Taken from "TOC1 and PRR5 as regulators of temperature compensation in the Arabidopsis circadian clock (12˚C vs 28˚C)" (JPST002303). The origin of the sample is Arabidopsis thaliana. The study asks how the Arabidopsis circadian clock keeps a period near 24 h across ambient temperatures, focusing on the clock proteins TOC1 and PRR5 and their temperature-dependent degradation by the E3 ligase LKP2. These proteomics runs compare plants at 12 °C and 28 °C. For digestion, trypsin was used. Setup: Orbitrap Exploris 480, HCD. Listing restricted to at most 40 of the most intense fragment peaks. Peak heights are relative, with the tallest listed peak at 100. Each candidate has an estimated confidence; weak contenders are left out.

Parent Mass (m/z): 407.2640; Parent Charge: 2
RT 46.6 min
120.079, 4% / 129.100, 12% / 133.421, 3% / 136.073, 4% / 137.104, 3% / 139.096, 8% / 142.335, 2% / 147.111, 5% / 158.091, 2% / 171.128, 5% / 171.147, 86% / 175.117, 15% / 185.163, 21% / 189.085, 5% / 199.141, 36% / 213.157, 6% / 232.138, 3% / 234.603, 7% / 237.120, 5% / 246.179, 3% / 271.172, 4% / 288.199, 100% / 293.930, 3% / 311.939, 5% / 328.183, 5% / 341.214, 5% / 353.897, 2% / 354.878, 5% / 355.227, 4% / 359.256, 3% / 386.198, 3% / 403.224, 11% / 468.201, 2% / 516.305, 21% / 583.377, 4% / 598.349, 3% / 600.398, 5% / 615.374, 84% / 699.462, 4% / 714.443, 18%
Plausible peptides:
1. VVVLDIR - firm
Elemental formula: C37H68N10O10; Monoisotopic mass: 812.5120 Da; Mass error: +1.8 ppm; Order taken from the database: none
Assignments: y(1)-NH3 = 158.09, a(2) = 171.15, y(1) = 175.12, VL-CO internal = 185.16, b(2) = 199.14, VL internal = 213.16, y(2)-NH3 = 271.17, y(2) = 288.20, VLD internal = 328.18, y(3)-NH3 = 386.20, y(3) = 403.22, y(4) = 516.31, y(5)-NH3 = 598.35, y(5) = 615.37, y(6) = 714.44